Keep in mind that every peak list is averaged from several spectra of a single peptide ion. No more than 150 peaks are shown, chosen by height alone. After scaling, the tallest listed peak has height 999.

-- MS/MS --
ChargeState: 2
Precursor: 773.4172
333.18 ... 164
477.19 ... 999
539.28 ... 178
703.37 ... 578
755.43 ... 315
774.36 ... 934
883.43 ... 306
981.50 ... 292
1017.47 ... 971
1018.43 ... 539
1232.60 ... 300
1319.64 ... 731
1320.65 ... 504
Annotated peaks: y4 at 477.19; y9 at 1017.47; y12 at 1319.64; y6 at 703.37; y9 isotope at 1018.43; y12 isotope at 1320.65; y11 at 1232.60
Rank 1: LLSSQGWALLSNEK
Conf.: 90%
Theoretical neutral mass: 1544.8199 Da

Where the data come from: Taxon: Zea mays. Peptides were fragmented with HCD. Expect fragment mass errors of up to 0.5 m/z.